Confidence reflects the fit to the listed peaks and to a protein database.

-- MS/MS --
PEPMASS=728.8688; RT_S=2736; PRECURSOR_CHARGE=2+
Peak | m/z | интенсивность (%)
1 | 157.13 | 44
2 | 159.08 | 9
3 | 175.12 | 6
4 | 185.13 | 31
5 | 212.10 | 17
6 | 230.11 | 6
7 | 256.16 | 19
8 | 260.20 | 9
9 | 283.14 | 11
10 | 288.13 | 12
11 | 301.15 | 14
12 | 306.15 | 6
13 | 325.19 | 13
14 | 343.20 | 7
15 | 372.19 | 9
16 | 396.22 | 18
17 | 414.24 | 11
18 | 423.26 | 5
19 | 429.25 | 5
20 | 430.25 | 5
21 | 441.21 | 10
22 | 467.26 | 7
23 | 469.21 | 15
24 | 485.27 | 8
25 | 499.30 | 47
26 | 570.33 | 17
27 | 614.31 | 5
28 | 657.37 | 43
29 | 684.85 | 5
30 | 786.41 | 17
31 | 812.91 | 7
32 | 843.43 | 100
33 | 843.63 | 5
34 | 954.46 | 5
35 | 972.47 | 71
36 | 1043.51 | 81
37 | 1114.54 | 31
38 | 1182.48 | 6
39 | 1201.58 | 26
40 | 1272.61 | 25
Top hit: AIASAAEGESAPQVR (99%)
Mods: none
Molecular formula: C60H101N19O23
Calculated mass: 1455.7318 Da
Matched intensity: 87%
Cleavages seen: 11 of 14
Explained peaks:
175.12  y1 +R
499.30  y4 +PQV
570.33  y5 +A
657.37  y6 +S
786.41  y7 +E
843.43  y8 +G
972.47  y9 +E
1043.51  y10 +A
1114.54  y11 +A
1201.58  y12 +S
1272.61  y13 +A
185.13  b2 +AI
256.16  b3 +A
343.20  b4 +S
414.24  b5 +A
485.27  b6 +A
614.31  b7 +E
954.46  y9-H2O
684.85  y14-NH3²⁺
325.19  b4-H2O
396.22  b5-H2O
467.26  b6-H2O
157.13  a2
159.08  internal AS
212.10  internal ASA-H2O
230.11  internal ASA
301.15  internal ASAA

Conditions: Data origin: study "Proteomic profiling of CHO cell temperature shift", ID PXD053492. Sample organism: Cricetulus griseus. The sample: strain: CHO-K1 (monoclonal antibody producing); material: cells; medium: SFM-II; treatment: temperature shift to 31 °C. Proteins were digested with trypsin. Mass spectrometer Orbitrap Eclipse, fragmentation HCD.